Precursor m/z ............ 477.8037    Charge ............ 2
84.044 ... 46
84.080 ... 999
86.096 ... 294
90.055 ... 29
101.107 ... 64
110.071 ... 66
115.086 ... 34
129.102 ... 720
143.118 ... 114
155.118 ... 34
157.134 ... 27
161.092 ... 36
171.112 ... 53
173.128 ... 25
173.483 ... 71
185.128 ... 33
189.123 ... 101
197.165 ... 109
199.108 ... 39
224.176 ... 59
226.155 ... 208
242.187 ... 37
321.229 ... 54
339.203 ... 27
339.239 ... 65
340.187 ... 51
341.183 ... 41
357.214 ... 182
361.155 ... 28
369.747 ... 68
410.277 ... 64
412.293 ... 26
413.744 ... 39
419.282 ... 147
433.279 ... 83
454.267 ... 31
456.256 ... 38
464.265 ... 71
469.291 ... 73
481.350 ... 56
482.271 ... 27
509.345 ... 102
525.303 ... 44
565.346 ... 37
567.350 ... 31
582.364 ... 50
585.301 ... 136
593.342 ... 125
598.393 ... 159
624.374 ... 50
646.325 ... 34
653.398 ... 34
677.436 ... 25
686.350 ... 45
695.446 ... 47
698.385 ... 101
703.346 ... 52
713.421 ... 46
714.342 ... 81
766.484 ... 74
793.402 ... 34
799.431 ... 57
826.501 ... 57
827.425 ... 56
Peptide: KLDPKIAVA - 0.99
PTMs: none
Chemical formula: C44H79N11O12
Theoretical neutral mass: 953.5910 Da
Bond coverage: 8 of 8
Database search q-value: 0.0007
Observed mass: 953.593 Da
Residues the ladder does not order: none
Ions assigned: y1 at 90.055; y2 at 189.123; y6 at 598.393; y7 at 713.421; y8 at 826.501; b2 at 242.187; b3 at 357.214; b4 at 454.267; b5 at 582.364; b6 at 695.446; b7 at 766.484; b8^2 at 433.279; y2-H2O at 171.112; b2-H2O at 224.176; b3-H2O at 339.203; b3-NH3 at 340.187; b6-H2O at 677.436; a1 at 101.107; prec-NH3^2 at 469.291; internal-PKI at 339.239; internal-DPK at 341.183; internal-PKIA at 410.277; internal-KIAV at 412.293; internal-PKIAV at 509.345; immonium K-NH3 at 84.080; immonium L/I at 86.096

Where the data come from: The sample under study is from Homo sapiens. Sample conditions: run type: fraction series; strain: SK-N-MC expressing HLA-A*02:01; material: cells; health: Ewing sarcoma; treatment: interferon gamma; dose: 100 IU/mL; time: 24 h; extract: HLA class I peptides (bb7.2 immunoprecipitation); fraction: 5. A protease was not used on the sample before the peptides were measured. Note that the data were acquired on Orbitrap Fusion with HCD fragmentation.